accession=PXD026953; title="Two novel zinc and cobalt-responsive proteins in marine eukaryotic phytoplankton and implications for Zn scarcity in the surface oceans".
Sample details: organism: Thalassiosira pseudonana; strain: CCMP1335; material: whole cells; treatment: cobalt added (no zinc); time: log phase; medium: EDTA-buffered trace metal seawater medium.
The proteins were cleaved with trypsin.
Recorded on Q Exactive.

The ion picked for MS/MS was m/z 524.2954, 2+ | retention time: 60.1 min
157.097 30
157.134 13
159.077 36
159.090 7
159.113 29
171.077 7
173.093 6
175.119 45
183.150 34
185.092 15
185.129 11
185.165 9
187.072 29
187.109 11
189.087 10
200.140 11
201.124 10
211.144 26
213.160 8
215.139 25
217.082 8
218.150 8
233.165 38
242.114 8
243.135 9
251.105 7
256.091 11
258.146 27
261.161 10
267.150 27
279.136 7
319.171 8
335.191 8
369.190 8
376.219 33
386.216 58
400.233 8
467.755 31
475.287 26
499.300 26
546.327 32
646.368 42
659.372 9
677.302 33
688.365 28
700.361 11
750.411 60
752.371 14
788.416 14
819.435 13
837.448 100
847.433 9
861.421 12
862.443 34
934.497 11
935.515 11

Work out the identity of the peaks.
837.448 y9; 750.411 y8; 183.150 a2; 376.219 y4; 546.327 y6; 467.755 y10(2+); 258.146 int(VGT); 211.144 b2; 475.287 y5; 819.435 y9-H2O; 200.140 y2-H2O; 934.497 y10; 201.124 y2-NH3; 218.150 y2; 242.114 int(PSG)

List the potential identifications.
* LPSGFAVGTAK	99%

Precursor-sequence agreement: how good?
Computed m/z 524.2953, giving +0.2 ppm error.

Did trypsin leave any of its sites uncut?
The peptide contains none.

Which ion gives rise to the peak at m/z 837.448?
The ion y9 accounts for m/z 837.448: the last 9 residues (SGFAVGTAK), charge 1+.

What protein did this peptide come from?
Arginine biosynthesis bifunctional protein ArgJ, mitochondrial (THAPSDRAFT_2779, B8BVB6, Thalassiosira pseudonana), residues 76 to 86.